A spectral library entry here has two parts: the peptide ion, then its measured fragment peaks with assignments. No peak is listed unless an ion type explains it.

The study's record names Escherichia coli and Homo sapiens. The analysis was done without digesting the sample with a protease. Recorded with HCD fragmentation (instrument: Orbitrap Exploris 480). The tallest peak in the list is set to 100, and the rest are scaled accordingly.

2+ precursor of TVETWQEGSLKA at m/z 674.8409
```text
159.09 (7) "Imm-W"
173.13 (100) "a2+"
183.11 (1) "b2-H2O+"
201.12 (34) "b2+"
203.10 (2) "int. ET-CO"
213.09 (4) "int. ET-H2O"
218.15 (8) "y2+"
229.12 (2) "int. VE"
231.10 (3) "int. ET"
242.19 (2) "int. LK"
258.11 (1) "int. QE"
260.14 (1) "int. TW-CO"
288.14 (2) "int. TW"
312.16 (1) "b3-H2O+"
313.22 (2) "y3-H2O+"
315.14 (3) "int. WQ"
330.17 (7) "b3+"
331.23 (2) "y3+"
413.21 (2) "b4-H2O+"
416.19 (2) "int. TWQ"
418.27 (2) "y4+"
431.22 (3) "b4+"
459.74 (1) "y8++"
475.29 (8) "y5+"
586.32 (3) "y6-H2O+"
599.28 (2) "b5-H2O+"
604.33 (11) "y6+"
714.38 (2) "y7-H2O+"
715.36 (7) "y7-NH3+"
732.39 (10) "y7+"
913.40 (2) "b8-H2O+"
918.47 (17) "y8+"
1001.51 (2) "y9-H2O+"
1019.52 (23) "y9+"
1113.52 (2) "b10-H2O+"
1130.55 (10) "y10-H2O+"
1148.56 (46) "y10+"
```
Assignment confidence: 0.99

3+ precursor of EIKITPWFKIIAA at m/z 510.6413
```text
120.08 (97) "Imm-F"
159.09 (94) "Imm-W"
161.09 (100) "y2+"
215.14 (57) "a2+"
243.13 (12) "b2+"
332.71 (9) "b6-H2O++"
343.24 (11) "a3+"
353.22 (15) "b3-H2O+"
355.27 (12) "int. IKI"
371.23 (17) "b3+"
389.26 (29) "int. FKI"
426.31 (13) "int. KIIA"
431.21 (12) "int. PWF"
466.30 (46) "b4-H2O+"
473.29 (10) "y8++"
484.31 (20) "b4+"
502.34 (22) "int. FKII"
515.36 (24) "y5+"
559.30 (19) "int. PWFK"
567.35 (68) "b5-H2O+"
575.33 (14) "int. WFKI"
585.36 (40) "b5+"
619.87 (32) "b10-H2O++"
620.37 (34) "b10-NH3++"
628.87 (13) "b10++"
662.42 (47) "y6+"
664.41 (21) "b6-H2O+"
672.39 (15) "int. PWFKI"
676.41 (9) "b11-H2O++"
682.41 (13) "b6+"
785.48 (19) "int. PWFKII"
850.48 (26) "b7-H2O+"
868.50 (26) "b7+"
997.55 (37) "b8-H2O+"
1015.57 (36) "b8+"
1125.65 (11) "b9-H2O+"
1143.66 (10) "b9+"
```
Assignment confidence: 0.99

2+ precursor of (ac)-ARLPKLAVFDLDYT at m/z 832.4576
```text
120.08 (100) "Imm-F"
136.08 (82) "Imm-Y"
265.12 (6) "y2-H2O+"
270.16 (10) "b2+"
283.13 (15) "y2+"
344.15 (8) "int. DLD"
383.24 (16) "b3+"
491.21 (13) "int. FDLD"
577.34 (28) "b10++"
608.39 (11) "b5+"
691.40 (69) "b12++"
721.48 (12) "b6+"
792.52 (16) "b7+"
823.45 (7) "parent-H2O++"
863.59 (11) "a8+"
891.59 (26) "b8+"
1038.65 (9) "b9+"
1153.67 (18) "b10+"
1381.79 (24) "b12+"
```
Assignment confidence: 0.99